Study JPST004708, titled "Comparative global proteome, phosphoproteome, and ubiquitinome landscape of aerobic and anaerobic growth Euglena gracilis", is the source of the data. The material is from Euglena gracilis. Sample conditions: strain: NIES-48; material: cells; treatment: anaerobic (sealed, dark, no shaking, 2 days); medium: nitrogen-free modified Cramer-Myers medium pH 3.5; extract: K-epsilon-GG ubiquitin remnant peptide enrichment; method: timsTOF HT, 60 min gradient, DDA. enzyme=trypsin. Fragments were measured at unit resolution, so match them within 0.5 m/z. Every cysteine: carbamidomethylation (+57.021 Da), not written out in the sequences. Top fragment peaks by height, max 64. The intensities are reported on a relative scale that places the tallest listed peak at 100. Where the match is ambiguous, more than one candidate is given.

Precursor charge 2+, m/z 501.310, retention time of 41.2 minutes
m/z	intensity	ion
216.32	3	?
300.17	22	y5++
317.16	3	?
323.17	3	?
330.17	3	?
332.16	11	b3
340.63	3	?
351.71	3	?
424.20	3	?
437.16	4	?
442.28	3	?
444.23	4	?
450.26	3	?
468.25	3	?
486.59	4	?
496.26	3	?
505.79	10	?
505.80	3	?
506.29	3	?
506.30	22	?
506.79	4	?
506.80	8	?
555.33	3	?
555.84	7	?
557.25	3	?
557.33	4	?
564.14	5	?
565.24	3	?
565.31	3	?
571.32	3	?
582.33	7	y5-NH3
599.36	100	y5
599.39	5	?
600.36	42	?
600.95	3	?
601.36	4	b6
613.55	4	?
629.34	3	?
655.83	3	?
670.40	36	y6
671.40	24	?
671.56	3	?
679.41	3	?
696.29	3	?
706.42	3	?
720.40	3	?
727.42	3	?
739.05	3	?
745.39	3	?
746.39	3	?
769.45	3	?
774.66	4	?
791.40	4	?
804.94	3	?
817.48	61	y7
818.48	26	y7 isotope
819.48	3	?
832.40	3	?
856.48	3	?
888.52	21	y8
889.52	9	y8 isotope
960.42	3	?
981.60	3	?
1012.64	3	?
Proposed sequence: LAFAPTILR
Confidence: almost certain
PTMs: none
Formula: C48H80N12O11
Bonds covered: 5 of 8
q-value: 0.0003
Observed mass: 1000.605 Da
Order not shown by the fragments: P5-T6, I7-R9